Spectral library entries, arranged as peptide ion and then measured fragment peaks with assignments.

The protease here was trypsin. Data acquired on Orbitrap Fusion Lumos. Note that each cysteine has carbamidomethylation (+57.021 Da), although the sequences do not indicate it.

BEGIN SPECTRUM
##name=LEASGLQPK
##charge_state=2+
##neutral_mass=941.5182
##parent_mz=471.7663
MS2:
102.05 | 8 imm. E
120.08 | 6
129.10 | 20 y1-H2O
130.09 | 8 y1-NH3
136.08 | 7
147.11 | 16 y1
175.12 | 12
183.15 | 12
197.13 | 6
199.11 | 5
203.10 | 6
215.14 | 81 a2
216.10 | 5 int(ASG)
226.16 | 10 y2-H2O
227.10 | 10
243.13 | 44 b2
244.17 | 74 y2
246.18 | 8
301.19 | 12
326.17 | 6
329.18 | 12 int(ASGL)
341.22 | 6
354.21 | 11 y3-H2O
355.20 | 16 y3-NH3
372.22 | 5 y3
386.20 | 5 int(SGLQ)
412.22 | 7
439.23 | 6
440.22 | 6 b5-H2O
457.24 | 9
542.33 | 14 y5
603.31 | 5
629.36 | 33 y6
700.40 | 100 y7
732.34 | 8
757.38 | 6
811.42 | 13
829.40 | 11
829.44 | 35 y8
845.40 | 8
END SPECTRUM
Probability correct: 99%

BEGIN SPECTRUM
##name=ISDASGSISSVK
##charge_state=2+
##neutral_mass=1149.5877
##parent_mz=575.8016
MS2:
129.10 | 14 y1-H2O
147.11 | 6 y1
159.08 | 4 int(AS)
173.13 | 22 a2
175.12 | 3
201.12 | 19 b2
203.07 | 5 int(SD)
230.15 | 3
274.10 | 5 int(SDA)
298.14 | 9 b3-H2O
316.15 | 14 b3
333.21 | 8 y3
343.13 | 4
420.25 | 19 y4
423.23 | 3
487.18 | 3
525.78 | 4
533.33 | 6 y5
552.28 | 4
582.27 | 3
600.28 | 4
620.36 | 6 y6
665.36 | 6
677.38 | 32 y7
746.40 | 3 y8-H2O
761.38 | 3
764.41 | 56 y8
794.40 | 12
835.45 | 36 y9
876.40 | 4
904.44 | 3
905.44 | 6
922.46 | 30
932.47 | 7 y10-H2O
950.48 | 70 y10
1019.50 | 13 y11-H2O
1036.44 | 3
1037.51 | 100 y11
1047.50 | 3
1133.57 | 3
END SPECTRUM
Probability correct: 99%